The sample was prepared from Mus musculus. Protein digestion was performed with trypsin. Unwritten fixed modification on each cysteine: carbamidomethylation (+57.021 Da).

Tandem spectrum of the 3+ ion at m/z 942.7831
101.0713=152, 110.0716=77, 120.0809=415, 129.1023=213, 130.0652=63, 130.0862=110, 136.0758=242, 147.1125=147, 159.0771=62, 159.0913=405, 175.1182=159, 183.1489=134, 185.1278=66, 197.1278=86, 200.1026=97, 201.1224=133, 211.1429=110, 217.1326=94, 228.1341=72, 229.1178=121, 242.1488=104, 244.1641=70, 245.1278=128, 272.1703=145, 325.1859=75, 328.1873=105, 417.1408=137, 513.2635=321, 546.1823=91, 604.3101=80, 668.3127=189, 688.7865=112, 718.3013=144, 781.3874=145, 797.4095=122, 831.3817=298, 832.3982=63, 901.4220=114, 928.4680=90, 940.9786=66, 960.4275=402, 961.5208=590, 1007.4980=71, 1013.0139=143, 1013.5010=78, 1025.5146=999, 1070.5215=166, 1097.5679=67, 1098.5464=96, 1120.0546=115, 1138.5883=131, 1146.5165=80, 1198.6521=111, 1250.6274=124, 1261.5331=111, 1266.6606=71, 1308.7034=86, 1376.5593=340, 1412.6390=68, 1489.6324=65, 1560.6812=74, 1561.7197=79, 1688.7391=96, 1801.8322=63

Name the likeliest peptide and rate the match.
DRESTEIEWDDLAQLPFLTM[Oxidation]CIK 99%

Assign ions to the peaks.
[(101.0713, "immonium Q"), (120.0809, "immonium F"), (129.1023, "y1-H2O"), (130.0862, "y1-NH3"), (147.1125, "y1"), (159.0913, "immonium W"), (183.1489, "internal LP-CO"), (185.1278, "internal LA"), (200.1026, "internal AQ"), (201.1224, "internal DL-CO"), (211.1429, "internal LP"), (217.1326, "internal PF-CO"), (229.1178, "internal DL"), (242.1488, "internal QL"), (245.1278, "internal PF"), (417.1408, "internal WDD"), (513.2635, "y8 2+"), (546.1823, "internal EWDD"), (604.3101, "y5-CH4SO"), (668.3127, "y5"), (688.7865, "b11 2+"), (718.3013, "b6"), (781.3874, "y6"), (831.3817, "b7"), (832.3982, "y14-NH3 2+"), (901.4220, "b15 2+"), (928.4680, "y7"), (960.4275, "b8"), (961.5208, "y8-CH4SO"), (1007.4980, "y8-H2O"), (1025.5146, "y8"), (1138.5883, "y9"), (1146.5165, "b9"), (1261.5331, "b10"), (1266.6606, "y10"), (1376.5593, "b11"), (1489.6324, "b12"), (1560.6812, "b13"), (1688.7391, "b14"), (1801.8322, "b15")]

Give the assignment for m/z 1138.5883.
Assignment for m/z 1138.5883: y9, i.e. the last 9 residues (LPFLTMCIK), charge 1+.

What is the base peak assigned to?
The ion at m/z 1025.5146 is y8, corresponding to the last 8 residues (PFLTMCIK), charge 1+.

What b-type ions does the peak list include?
b6, b7, b8, b9, b10, b11, b12, b13, b14 and b15.

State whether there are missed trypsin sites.
The sequence shows 1: after R2.